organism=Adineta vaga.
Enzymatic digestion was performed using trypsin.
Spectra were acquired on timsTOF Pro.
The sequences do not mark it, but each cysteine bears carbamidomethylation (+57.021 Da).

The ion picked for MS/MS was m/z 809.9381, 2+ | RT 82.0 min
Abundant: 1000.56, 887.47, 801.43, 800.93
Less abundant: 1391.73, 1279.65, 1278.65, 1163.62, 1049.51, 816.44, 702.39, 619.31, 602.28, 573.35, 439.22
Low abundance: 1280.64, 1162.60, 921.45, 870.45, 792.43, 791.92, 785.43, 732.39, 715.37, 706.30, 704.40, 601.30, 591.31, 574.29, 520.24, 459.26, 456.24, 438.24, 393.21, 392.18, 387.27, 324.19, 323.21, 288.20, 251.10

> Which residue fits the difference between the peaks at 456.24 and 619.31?
The difference is 163.07, which corresponds to tyrosine (Y), residue mass 163.06.

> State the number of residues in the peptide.
Residues: 13.

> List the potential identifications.
QVIDYLANEWVIR, 99%

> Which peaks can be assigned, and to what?
* 288.20 = y2
* 323.21 = b3-18
* 324.19 = b3-17
* 387.27 = y3
* 392.18 = IDY internal
* 438.24 = b4-18
* 439.22 = b4-17
* 456.24 = b4
* 573.35 = y4
* 591.31 = a5
* 601.30 = b5-18
* 602.28 = b5-17
* 619.31 = b5
* 702.39 = y5
* 704.40 = a6
* 715.37 = b6-17
* 732.39 = b6
* 785.43 = b7-18
* 800.93 = precursor-18^2
* 801.43 = precursor-17^2
* 816.44 = y6
* 870.45 = y7-17
* 887.47 = y7
* 1000.56 = y8
* 1163.62 = y9
* 1278.65 = y10
* 1279.65 = y10 M+1
* 1391.73 = y11

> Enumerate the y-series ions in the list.
y2, y3, y4, y5, y6, y7, y8, y9, y10 and y11.

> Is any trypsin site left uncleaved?
None present.